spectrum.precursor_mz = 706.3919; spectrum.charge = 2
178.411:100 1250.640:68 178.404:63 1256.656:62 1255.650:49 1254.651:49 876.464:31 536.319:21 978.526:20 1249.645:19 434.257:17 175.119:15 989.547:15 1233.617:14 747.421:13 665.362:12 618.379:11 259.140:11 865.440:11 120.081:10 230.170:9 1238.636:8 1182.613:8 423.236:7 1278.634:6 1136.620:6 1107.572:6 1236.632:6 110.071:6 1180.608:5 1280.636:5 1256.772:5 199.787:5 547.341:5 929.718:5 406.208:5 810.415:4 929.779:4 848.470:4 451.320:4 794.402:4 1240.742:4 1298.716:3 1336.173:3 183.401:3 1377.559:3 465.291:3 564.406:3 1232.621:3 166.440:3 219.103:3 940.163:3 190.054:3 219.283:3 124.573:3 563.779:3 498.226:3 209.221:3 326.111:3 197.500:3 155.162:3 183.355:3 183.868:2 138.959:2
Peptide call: [TMTpro]-EIAEELFTR (99%)
Error: +0.9 ppm | Explained intensity: 27% | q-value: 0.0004 | Measured neutral mass: 1410.769 Da
Fragment matches: 120.08 Imm-F; 175.12 y1; 259.14 y2-NH3; 406.21 y3-NH3; 423.24 y3; 434.26 b1; 536.32 y4; 547.34 b2; 618.38 b3; 665.36 y5; 747.42 b4; 794.40 y6; 848.47 a5; 865.44 y7; 876.46 b5; 978.53 y8; 989.55 b6; 1136.62 b7

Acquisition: The origin of the sample is Homo sapiens. Recorded for this sample: strain: HCT116; material: cell lysate; extract: soluble fraction after 48-58 °C heat gradient; multiplexed treatments: water control, O-acetyl-ADP-ribose, ADP-ribose, nicotinamide, NAD, AMP (1 mM each). Proteins were proteolysed with trypsin. Tandem mass spectra were obtained on Orbitrap Fusion Lumos by means of HCD fragmentation.